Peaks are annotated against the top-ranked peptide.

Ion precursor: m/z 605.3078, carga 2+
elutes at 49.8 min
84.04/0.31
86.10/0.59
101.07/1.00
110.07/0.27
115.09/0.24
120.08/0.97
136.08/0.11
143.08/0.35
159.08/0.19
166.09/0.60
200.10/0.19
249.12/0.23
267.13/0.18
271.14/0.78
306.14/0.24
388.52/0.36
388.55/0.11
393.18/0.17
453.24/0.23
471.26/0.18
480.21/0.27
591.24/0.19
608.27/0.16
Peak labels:
* 166.09 = y1+ +F
* 267.13 = y2+ +T
* 143.08 = b2+ +AA
* 271.14 = b3+ +Q
* 471.26 = b5+ +VT
* 249.12 = y2-H2O+
* 306.14 = y3-H2O+
* 393.18 = y4-H2O+
* 480.21 = y5-H2O+
* 608.27 = y6-H2O+
* 453.24 = b5-H2O+
* 115.09 = a2+
* 159.08 = int(GT)
* 200.10 = int(AQ)
* 84.04 = imm Q-NH3
* 86.10 = imm L/I
* 101.07 = imm Q
* 120.08 = imm F
Candidate: AAQVTIQSSGTF (90%)
Modified residues: none
Theoretical neutral mass: 1208.6037 Da
Precursor error: -2.2 ppm
Backbone bonds with an ion: 5 of 11
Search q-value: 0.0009
Protein match: Alpha-2-macroglobulin (A2M, Q7SIH1)
Position in protein: 1312-1323
Species: Bos taurus
Observed mass: 1208.601 Da
Peptide ends: one end was not made by the enzyme

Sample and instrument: The sample is from Bos taurus. Sample details: strain: TBL20 (BL20 infected with Theileria annulata Hissar); material: extracellular vesicles from culture supernatant; treatment: Theileria annulata infection; time: 12 hours conditioning; medium: RPMI with 20% EV-depleted fetal calf serum; extract: ultracentrifugation EV pellet, tryptic digest. Protease for the digest: trypsin. Run on Q Exactive.